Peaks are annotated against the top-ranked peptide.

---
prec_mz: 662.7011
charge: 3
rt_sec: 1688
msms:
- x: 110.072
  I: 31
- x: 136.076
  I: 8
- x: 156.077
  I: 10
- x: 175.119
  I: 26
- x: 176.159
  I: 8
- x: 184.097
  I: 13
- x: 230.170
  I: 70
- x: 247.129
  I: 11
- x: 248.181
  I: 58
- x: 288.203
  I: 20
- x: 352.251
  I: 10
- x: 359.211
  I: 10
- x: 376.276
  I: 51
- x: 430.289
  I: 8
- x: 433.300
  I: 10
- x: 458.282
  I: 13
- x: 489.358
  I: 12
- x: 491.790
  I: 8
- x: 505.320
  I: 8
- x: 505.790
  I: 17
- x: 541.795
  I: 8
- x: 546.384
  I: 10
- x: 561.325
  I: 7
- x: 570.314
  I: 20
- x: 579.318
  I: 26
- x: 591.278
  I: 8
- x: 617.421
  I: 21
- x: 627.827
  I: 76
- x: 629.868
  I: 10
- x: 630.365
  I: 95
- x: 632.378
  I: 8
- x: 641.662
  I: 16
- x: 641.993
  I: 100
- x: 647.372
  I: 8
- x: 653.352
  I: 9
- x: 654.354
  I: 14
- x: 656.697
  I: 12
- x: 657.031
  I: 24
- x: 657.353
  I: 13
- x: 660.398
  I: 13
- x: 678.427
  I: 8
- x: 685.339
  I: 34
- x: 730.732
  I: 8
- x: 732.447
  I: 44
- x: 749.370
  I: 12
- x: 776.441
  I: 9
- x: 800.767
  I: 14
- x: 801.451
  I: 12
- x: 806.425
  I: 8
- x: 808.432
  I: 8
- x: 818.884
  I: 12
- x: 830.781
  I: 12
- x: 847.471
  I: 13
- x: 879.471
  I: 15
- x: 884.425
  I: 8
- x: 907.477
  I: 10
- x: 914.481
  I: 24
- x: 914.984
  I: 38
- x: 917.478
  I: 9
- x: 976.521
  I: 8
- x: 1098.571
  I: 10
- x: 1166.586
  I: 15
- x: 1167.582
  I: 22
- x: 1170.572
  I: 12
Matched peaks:
- y1, 376.28
- y2, 489.36
- y3, 617.42
- y4, 732.45
- y5, 847.47
- y6, 976.52
- b4++, 505.79
- b5++, 570.31
- b6++, 627.83
- b7++, 685.34
- b8++, 749.37
- parent-H2O+++, 656.70
- parent-NH3+++, 657.03
- Imm-Y, 136.08
- whole tag, 230.17
Peptide candidates:
- [TMT6plex]-K[TMT6plex]YMEEN[Deamidated]DQLK[TMT6plex] (secure)
PTMs: a TMT 6/10/11-plex tag on the N-terminus, a TMT 6/10/11-plex tag on K1, deamidation on N6 and a TMT 6/10/11-plex tag on K10; Chemical formula: C79[13C]12H147N16[15N]3O27S; Theoretical neutral mass: 1985.0748 Da; Explained intensity: 33%; Bonds covered: 6 of 9; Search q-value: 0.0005; Protein match: B-cell receptor-associated protein (Bcap31, A0A0G2JXK2); Protein positions: 183-192; Protein's organism: Rattus norvegicus; Stretches of unproven order: K1-E4

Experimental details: The biological source of the sample is Rattus norvegicus. Sample details: material: adenohypophysis; multiplexed conditions: negative control and GnRH (gonadorelin) treated. Digestion was done with trypsin. Spectra were acquired by HCD fragmentation; the instrument was Q Exactive HF.